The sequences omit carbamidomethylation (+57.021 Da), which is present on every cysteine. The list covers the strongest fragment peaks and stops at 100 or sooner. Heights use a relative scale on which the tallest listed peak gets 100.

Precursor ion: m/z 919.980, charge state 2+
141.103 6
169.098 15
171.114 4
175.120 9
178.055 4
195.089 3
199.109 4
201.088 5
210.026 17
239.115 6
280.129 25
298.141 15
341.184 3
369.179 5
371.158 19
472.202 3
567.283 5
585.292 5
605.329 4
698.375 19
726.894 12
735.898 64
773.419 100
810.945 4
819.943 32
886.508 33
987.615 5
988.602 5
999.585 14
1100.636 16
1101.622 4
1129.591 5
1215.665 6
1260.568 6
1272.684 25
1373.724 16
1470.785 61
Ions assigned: 141.103 [int AP-CO], 169.098 [int AP], 171.114 [int PT-CO], 175.120 [y_1], 199.109 [int PT], 201.088 [b_2], 280.129 [b_3-H2O], 298.141 [b_3], 341.184 [a_4], 369.179 [b_4], 371.158 [int PTGD], 567.283 [b_6], 585.292 [int PTGDTL], 605.329 [y_5], 726.894 [y_14-H2O++], 735.898 [y_14++], 773.419 [y_7], 810.945 [y_16-H2O++], 819.943 [y_16++], 886.508 [y_8], 999.585 [y_9], 1100.636 [y_10], 1215.665 [y_11], 1272.684 [y_12], 1373.724 [y_13], 1470.785 [y_14]
Best hit: EAPAPTGDTLLPASLTER - almost certain, 99%
Observed mass: 1837.945 Da

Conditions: Proteolysis was carried out with trypsin. Instrument = Q Exactive.